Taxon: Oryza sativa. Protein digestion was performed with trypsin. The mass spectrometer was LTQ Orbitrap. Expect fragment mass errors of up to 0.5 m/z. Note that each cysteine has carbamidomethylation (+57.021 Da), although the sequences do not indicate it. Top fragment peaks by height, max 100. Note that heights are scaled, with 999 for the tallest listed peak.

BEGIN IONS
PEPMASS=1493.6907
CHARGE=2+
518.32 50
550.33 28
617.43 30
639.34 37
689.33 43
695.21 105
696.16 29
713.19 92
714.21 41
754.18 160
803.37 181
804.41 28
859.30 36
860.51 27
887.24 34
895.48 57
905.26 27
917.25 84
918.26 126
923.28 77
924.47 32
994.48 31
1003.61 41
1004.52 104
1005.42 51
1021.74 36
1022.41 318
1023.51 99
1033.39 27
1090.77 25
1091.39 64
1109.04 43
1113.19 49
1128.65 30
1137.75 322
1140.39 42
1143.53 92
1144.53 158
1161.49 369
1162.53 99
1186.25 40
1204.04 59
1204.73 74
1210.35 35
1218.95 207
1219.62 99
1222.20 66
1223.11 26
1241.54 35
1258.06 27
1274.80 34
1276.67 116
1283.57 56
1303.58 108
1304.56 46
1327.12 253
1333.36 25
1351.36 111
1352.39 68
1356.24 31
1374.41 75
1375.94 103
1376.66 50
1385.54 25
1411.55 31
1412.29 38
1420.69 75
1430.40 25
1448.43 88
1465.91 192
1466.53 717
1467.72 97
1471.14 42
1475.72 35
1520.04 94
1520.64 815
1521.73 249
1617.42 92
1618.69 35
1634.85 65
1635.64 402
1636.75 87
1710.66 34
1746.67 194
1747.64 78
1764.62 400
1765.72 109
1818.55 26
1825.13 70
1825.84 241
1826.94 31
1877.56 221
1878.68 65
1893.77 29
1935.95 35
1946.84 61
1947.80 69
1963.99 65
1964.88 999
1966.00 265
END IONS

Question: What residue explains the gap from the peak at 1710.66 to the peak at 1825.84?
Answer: With a residue mass of 115.03, aspartate (D) matches the gap of 115.18.

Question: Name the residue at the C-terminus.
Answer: K, that is, lysine.

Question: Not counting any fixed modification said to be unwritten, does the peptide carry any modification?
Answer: Negative.

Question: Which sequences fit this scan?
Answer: SFVSEYPIVSIEDPFDQDDWVHYAK, very high, 99%

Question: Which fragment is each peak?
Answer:
* 1964.88 = y16
* 1520.64 = y12
* 1466.53 = b13
* 1635.64 = y13
* 1764.62 = y14
* 1161.49 = y9
* 1137.75 = y19(2+)
* 1022.41 = b9
* 1966.00 = y16 M+1
* 1327.12 = y22(2+)
* 1521.73 = y12 M+1
* 1825.84 = b16
* 1877.56 = y15
* 1218.95 = y20(2+)
* 1746.67 = y14-H2O
* 803.37 = y6
* 1144.53 = y9-NH3
* 918.26 = y7
* 1276.67 = y10
* 1765.72 = y14 M+1
* 1303.58 = b22(2+)
* 695.21 = b6-H2O
* 1004.52 = b9-H2O
* 1023.51 = b9 M+1
* 1162.53 = y9 M+1
* 1467.72 = b13 M+1
* 1143.53 = y9-H2O
* 713.19 = b6
* 1636.75 = y13 M+1
* 923.28 = b8
* 1204.73 = b11-H2O
* 1878.68 = y15 M+1
* 1091.39 = b10-H2O
* 1946.84 = y16-H2O
* 895.48 = a8
* 1283.57 = y21(2+)
* 1005.42 = b9-H2O M+1
* 518.32 = y4
* 714.21 = b6 M+1
* 1935.95 = b17-H2O
* 1618.69 = y13-NH3
* 1710.66 = b15
* 924.47 = b8 M+1
* 994.48 = a9
* 1826.94 = b16 M+1
* 617.43 = y5
* 696.16 = b6-H2O M+1
* 550.33 = b5
* 804.41 = y6 M+1
* 1033.39 = y8
* 905.26 = b8-H2O

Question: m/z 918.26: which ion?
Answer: The signal at m/z 918.26 corresponds to y7, namely the last 7 residues (DWVHYAK), charge 1+.

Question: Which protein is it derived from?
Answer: phosphopyruvate hydratase (LOC_Os03g14450, Q10P35), residues 290 to 314.

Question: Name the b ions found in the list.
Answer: b5, b6, b8, b9, b13, b15, b16 and b22.

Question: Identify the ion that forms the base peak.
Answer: For m/z 1964.88, the assignment is y16: the last 16 residues (SIEDPFDQDDWVHYAK), charge 1+.